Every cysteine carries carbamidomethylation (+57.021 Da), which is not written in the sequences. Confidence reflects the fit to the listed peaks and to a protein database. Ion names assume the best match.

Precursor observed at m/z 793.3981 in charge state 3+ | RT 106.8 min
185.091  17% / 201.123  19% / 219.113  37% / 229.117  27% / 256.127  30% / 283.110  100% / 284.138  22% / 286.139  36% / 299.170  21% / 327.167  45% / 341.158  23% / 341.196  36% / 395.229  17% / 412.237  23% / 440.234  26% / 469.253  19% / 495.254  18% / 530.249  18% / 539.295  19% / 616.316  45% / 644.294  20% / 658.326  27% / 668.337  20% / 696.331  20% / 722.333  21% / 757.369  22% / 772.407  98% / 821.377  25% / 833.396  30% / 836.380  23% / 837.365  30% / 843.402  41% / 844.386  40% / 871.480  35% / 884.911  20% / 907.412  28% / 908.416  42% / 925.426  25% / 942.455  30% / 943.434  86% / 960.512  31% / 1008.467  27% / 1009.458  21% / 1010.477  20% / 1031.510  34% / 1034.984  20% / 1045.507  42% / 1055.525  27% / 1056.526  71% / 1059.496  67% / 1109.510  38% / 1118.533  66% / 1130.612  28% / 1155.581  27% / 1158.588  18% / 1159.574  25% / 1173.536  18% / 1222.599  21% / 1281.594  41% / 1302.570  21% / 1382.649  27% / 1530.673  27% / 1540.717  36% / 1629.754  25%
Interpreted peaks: {"341.20": "y3+", "469.25": "y4+", "616.32": "y5+", "772.41": "y7+", "871.48": "y8+", "1031.51": "y9+", "1118.53": "y10+", "1281.59": "y11+", "1382.65": "y12+", "1540.72": "y14+", "884.91": "y16++", "256.13": "b3+", "327.17": "b4+", "299.17": "a4+", "286.14": "int GID"}
Best match: TGPAIGIDLGTTYSCVGVFQHGK [99%]
Molecular formula: C105H164N28O33S
Calculated mass: 2377.1736 Da
Share of listed intensity explained: 29%
Order not shown by the fragments: T1-P3, I5-I7, D8-L9, G10-T11, G17-V18, H21-K23

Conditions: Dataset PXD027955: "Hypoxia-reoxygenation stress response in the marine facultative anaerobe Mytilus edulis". Sample from Mytilus edulis. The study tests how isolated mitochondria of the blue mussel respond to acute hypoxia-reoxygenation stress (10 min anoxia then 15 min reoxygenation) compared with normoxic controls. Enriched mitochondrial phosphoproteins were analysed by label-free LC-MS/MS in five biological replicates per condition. Sample details: material: digestive gland mitochondria; extract: phosphoprotein enrichment; treatment: hypoxia-reoxygenation (10 min anoxia, 15 min reoxygenation). The peptides come from proteins digested with trypsin. Mass spectrometer used: Q Exactive.